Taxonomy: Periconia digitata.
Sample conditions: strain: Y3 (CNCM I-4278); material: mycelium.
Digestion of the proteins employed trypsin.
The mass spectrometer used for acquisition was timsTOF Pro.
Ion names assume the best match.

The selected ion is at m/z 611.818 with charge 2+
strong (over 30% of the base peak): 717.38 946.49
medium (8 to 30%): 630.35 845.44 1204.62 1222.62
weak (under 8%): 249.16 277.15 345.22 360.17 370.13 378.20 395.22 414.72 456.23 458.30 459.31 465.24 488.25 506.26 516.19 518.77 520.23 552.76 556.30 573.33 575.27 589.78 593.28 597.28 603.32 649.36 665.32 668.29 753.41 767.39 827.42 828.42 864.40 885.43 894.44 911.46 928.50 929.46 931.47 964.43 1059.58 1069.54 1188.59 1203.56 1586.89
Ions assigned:
| m/z | ion |
|---|---|
| 345.22 | y3 +AVR |
| 458.30 | y4 +I |
| 573.33 | y5 +D |
| 630.35 | y6 +G |
| 717.38 | y7 +S |
| 845.44 | y8 +Q |
| 946.49 | y9 +T |
| 1059.58 | y10 +I |
| 277.15 | b2 +YI |
| 378.20 | b3 +T |
| 506.26 | b4 +Q |
| 593.28 | b5 +S |
| 556.30 | y5-NH3 |
| 827.42 | y8-H2O |
| 828.42 | y8-NH3 |
| 414.72 | y8-NH3^2 |
| 928.50 | y9-H2O |
| 929.46 | y9-NH3 |
| 465.24 | y9-NH3^2 |
| 488.25 | b4-H2O |
| 575.27 | b5-H2O |
| 249.16 | a2 |
| 603.32 | precursor-NH3^2 |
Candidate peptides:
1. YITQSGDIAVR: 0.99
Calculated mass: 1221.6354 Da
Matched intensity: 77%
Bond coverage: 8 of 10
Protein's organism: Periconia digitata
Observed mass: 1221.621 Da
Order not shown by the fragments: A9-R11